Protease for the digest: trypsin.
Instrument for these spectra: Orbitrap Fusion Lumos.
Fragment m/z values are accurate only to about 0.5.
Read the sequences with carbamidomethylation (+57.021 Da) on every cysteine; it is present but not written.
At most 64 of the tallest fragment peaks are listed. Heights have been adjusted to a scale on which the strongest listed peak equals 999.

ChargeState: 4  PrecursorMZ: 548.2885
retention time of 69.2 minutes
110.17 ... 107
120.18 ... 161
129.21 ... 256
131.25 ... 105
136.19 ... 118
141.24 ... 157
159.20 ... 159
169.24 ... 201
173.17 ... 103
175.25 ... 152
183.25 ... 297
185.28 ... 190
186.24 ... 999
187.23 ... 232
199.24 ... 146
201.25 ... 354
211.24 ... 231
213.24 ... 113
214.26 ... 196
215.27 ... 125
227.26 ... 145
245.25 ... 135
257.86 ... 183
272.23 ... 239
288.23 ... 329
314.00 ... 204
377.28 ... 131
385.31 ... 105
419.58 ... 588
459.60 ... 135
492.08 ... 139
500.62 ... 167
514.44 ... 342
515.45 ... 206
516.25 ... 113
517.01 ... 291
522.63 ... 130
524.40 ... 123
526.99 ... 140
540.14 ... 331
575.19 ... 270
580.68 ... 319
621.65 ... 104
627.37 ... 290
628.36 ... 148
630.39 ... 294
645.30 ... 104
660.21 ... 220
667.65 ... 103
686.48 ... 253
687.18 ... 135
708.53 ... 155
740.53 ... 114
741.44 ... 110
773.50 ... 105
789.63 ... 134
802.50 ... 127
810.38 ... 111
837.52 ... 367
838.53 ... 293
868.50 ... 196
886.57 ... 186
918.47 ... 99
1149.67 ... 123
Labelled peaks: a2 = 186.24, y7^2 = 419.58, y7 = 837.52, y4 = 514.44, y2-H2O = 288.23, y5 = 627.37, y10^2 = 575.19, b2 = 214.26, y4^2 = 257.86, y1 = 175.25, y5 13C = 628.36, y3 = 377.28, y6 = 740.53, Imm-H = 110.17, b15-H2O^2 = 773.50, y12^2 = 667.65
Candidates:
#1 NVGDDLNEGKPTLPLLHAMR, fairly confident
PTMs: none; Formula: C94H156N28O30S; Precursor mass error: -0.6 ppm; Intensity explained: 34%; Bond coverage: 9 of 19; Order not fixed by the main ion series: N1-V2, G3-E8, G9-K10, P11-L13, A18-M19